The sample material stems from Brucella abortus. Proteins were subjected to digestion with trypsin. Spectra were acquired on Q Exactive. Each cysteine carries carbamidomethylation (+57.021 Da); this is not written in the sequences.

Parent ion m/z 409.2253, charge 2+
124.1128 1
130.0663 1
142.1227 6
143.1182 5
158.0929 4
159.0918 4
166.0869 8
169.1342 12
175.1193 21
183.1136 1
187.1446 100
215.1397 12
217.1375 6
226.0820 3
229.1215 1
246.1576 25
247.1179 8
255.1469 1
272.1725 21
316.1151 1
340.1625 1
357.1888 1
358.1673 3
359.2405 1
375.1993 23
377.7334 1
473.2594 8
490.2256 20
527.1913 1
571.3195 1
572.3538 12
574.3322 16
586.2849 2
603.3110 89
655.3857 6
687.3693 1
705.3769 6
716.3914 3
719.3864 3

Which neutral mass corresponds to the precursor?
816.436 Da, obtained as 2 × (m/z − 1.00728).

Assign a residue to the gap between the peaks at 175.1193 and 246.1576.
The difference is 71.0383, which corresponds to alanine (A), residue mass 71.0371.

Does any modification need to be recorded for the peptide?
Modifications to report: none.

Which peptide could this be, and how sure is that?
TIIDEAR - near certain, 99%

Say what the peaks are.
* 158.0929 = y1-NH3
* 175.1193 = y1
* 187.1446 = a2
* 215.1397 = b2
* 246.1576 = y2
* 316.1151 = internal-DEA
* 357.1888 = y3-H2O
* 375.1993 = y3
* 490.2256 = y4
* 586.2849 = y5-NH3
* 603.3110 = y5
* 716.3914 = y6

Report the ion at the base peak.
m/z: 187.1446 | Ion: a2 | Description: the first 2 residues (TI), charge 1+, minus CO

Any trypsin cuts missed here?
No site was missed.

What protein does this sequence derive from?
Sec-independent protein translocase protein TatB (tatB, Q57DM4), residues 74 to 80.

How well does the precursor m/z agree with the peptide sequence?
Calculation gives m/z 409.2243, hence an error of +2.3 ppm.